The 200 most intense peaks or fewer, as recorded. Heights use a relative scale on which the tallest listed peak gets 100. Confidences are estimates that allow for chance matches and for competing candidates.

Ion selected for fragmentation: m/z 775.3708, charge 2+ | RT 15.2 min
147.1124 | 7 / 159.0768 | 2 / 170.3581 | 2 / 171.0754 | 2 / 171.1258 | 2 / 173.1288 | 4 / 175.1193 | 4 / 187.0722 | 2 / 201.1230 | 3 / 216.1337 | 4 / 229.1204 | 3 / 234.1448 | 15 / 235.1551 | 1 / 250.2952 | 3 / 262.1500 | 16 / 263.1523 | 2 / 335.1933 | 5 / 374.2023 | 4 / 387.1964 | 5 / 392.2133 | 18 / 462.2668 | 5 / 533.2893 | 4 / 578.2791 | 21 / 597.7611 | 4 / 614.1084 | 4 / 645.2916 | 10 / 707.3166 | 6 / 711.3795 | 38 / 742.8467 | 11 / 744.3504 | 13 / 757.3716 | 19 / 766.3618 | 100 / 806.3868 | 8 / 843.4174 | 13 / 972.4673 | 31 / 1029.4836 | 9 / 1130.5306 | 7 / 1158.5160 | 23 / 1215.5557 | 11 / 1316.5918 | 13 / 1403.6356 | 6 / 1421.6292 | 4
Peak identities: 147.1124 is y1 +K | 234.1448 is y2 +S | 335.1933 is y3 +T | 392.2133 is y4 +G | 578.2791 is y6 +GE | 707.3166 is y7 +E | 806.3868 is y8 +V | 387.1964 is b3 +RTE | 645.2916 is b5 +EE | 744.3504 is b6 +V | 843.4174 is b7 +V | 972.4673 is b8 +E | 1029.4836 is b9 +G | 1158.5160 is b10 +E | 1215.5557 is b11 +G | 1316.5918 is b12 +T | 1403.6356 is b13 +S | 216.1337 is y2-H2O | 374.2023 is y4-H2O | 1130.5306 is a10 | 766.3618 is p-H2O++ | 159.0768 is int(GT) | 187.0722 is int(EG)
Peptide candidates:
* RTEEEVVEGEGTSK [secure, 99%]
Calculated mass: 1548.7267 Da; Matched intensity: 72%; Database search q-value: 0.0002; Residues whose order the peaks leave open: R1-E3

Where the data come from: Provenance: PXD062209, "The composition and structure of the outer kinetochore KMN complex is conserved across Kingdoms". Organism(s): Arabidopsis thaliana. Conditions of this sample: material: cell suspension culture; extract: GSrhino affinity purification, on-bead digest. The digestion used trypsin. Acquisition instrument: Q Exactive.